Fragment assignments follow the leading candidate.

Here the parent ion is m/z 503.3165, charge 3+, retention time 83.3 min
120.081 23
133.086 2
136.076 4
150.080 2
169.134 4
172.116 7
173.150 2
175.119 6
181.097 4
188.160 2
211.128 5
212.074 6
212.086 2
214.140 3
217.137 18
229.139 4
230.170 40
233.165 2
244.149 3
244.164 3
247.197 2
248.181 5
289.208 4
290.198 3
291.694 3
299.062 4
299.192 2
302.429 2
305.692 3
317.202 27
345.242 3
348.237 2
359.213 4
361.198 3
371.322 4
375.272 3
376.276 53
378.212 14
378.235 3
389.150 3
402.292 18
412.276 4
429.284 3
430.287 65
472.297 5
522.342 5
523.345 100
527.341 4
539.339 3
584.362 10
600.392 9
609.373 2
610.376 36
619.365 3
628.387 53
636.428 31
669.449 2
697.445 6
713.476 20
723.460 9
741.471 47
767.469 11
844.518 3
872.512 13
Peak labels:
y1+: 376.276
y2+: 523.345
y3+: 636.428
y4+: 767.469
b1+: 317.202
b2+: 430.287
b3+: 527.341
b4+: 628.387
b5+: 741.471
b6+: 872.512
b2-H2O+: 412.276
b4-H2O+: 610.376
b5-H2O+: 723.460
a1+: 289.208
a2+: 402.292
a4+: 600.392
a5+: 713.476
a6+: 844.518
immonium F: 120.081
whole tag: 230.170
Possible identities:
1) [+229.1629]-SIPTLMIFK[+229.1629] [near certain, 99%]
Chemical formula: C66[13C]8H124N12[15N]2O16S | Calculated monoisotopic mass: 1506.9250 Da | Mass error: +1.8 ppm | Intensity explained: 76% | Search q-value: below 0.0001 | Protein match: Thioredoxin 1 (trxA, P12243) | Precursor neutral mass: 1506.928 Da | Residues the ladder does not order: none

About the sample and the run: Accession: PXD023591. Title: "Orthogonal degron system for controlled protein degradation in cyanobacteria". The sample material stems from Synechococcus elongatus PCC 7942 = FACHB-805. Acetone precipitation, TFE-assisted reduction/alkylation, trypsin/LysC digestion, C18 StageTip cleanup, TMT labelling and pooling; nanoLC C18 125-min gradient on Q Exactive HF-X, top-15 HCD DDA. Sample conditions: strain: PCC 7942; method: TMT labelling, nanoLC-MS/MS Q Exactive HF-X, HCD DDA; mixed conditions: uninduced, 2 h induced, 4 h induced degron system (3 replicates each). Digestion: trypsin.